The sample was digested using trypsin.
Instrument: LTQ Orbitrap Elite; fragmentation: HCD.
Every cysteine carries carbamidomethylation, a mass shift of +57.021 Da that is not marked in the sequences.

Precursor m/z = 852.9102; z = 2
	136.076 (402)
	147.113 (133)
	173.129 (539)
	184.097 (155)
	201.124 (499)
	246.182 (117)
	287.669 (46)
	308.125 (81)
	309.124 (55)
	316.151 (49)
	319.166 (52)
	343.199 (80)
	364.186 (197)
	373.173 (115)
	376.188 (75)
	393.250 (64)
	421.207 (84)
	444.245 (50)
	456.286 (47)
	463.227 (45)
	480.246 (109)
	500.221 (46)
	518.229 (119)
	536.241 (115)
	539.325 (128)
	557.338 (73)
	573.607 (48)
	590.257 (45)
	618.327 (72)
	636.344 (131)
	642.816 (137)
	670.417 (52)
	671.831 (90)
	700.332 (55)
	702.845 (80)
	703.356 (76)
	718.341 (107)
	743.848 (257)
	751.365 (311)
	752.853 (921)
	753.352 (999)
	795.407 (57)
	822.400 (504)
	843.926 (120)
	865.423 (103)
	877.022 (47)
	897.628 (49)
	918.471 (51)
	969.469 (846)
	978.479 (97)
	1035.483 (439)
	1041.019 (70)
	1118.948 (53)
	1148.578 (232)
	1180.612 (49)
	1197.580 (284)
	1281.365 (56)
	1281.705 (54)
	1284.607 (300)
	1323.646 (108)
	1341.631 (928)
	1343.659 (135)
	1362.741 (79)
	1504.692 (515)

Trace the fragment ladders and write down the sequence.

Precursor: m/z 852.9102; charge: 2+; neutral mass: 1703.806 Da.

y ions, from the C-terminus, starting at water plus a proton (19.018):
y1 147.113: +128.095 = K
y2 246.182: +99.069 = V
y3 393.250: +147.068 = F
y5 636.344: +243.094 = possibly D + Q, or E + N, or G + W
y6 751.365: +115.021 = D
y7 822.400: +71.035 = A
y8 969.469: +147.069 = F
y? 1197.580: +228.111 = possibly D + L/I, or E + V, or M + P
y? 1284.607: +87.027 = S
y? 1341.631: +57.024 = G
y? 1504.692: +163.061 = Y
What remains between the final y ion and the whole peptide (MH+)? 200.12 = possibly L/I + S, or T + V

b series, reading in from the N-terminus, initial value a proton (1.007):
b2 201.124: +200.117 = possibly L/I + S, or T + V
b3 364.186: +163.062 = Y
b4 421.207: +57.021 = G

The steps fix <gap 200.117>YGS<gap 228.111>FAD<gap 243.094>FVK, where a mass stands for residues that they leave open.

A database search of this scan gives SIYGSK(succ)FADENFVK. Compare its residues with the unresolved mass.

Gap 200.117 -> SI (200.116)
Gap 228.111 -> K(succ) (228.111)
Gap 243.094 -> EN (243.086)
Calculated mass 1703.804 Da; observed 1703.806 Da.

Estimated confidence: 0.99
Interpreted peaks:
136.076  imm. Y
147.113  y1
173.129  a2
201.124  b2
246.182  y2
308.125  int(YGS)
316.151  int(SK(succ))
364.186  b3
373.173  int(GSK(succ))
376.188  int(K(succ)F)
393.250  y3
421.207  b4
618.327  y5-H2O
636.344  y5
642.816  y10^2+
718.341  b6-H2O
743.848  y12-H2O^2+
751.365  y6
752.853  y12^2+
753.352  y12^2+ M+1
822.400  y7
969.469  y8
1197.580  y9
1284.607  y10
1341.631  y11
1504.692  y12